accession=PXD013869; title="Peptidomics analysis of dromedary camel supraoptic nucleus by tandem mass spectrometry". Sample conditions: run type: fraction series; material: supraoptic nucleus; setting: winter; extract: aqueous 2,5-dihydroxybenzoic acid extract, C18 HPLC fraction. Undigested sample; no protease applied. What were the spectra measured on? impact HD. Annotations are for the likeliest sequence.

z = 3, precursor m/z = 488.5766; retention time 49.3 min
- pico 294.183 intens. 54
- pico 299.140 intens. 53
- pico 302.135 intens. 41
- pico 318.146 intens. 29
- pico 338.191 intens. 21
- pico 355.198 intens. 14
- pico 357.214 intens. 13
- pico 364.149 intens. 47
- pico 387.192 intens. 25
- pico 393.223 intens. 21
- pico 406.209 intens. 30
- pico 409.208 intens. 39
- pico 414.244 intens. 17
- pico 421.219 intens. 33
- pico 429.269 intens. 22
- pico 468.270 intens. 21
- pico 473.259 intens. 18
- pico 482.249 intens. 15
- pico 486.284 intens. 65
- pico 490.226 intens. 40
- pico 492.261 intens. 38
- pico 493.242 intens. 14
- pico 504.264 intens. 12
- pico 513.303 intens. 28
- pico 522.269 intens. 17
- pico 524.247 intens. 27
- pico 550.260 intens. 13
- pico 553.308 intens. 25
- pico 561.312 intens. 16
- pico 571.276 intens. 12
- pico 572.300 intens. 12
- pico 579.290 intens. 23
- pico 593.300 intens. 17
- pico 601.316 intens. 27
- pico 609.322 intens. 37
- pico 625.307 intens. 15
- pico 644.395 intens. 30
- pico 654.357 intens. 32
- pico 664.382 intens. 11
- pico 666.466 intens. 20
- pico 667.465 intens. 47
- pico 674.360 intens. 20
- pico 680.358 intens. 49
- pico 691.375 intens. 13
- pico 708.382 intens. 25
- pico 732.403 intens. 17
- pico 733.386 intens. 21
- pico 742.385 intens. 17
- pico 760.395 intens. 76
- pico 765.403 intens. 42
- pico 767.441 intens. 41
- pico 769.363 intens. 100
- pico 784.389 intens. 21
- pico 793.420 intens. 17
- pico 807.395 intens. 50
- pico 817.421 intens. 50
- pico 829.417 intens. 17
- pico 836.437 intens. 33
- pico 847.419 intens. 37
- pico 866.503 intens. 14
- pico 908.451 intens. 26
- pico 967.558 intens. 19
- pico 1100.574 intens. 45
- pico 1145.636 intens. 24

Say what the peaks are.
y2 +KF 294.18, y3 +D 409.21, y5 +SL 609.32, y6 +A 680.36, y7 +H 817.42, y10 +PSV 1100.57, y11^2 +T 601.32, b3 +DFT 364.15

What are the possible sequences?
DFTPSVHASLDKF (0.99)

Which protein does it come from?
Hemoglobin subunit alpha (HBA, P63106), residues 116 to 128 (not unique: other genes encoding it, 3).

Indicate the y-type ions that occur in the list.
y2, y3, y5, y6, y7, y10 and y11.

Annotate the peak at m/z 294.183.
At m/z 294.183 the ion is y2, which denotes the last 2 residues (KF), charge 1+.

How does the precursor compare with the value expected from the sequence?
From the calculated m/z, 488.5770, an error of -0.9 ppm follows.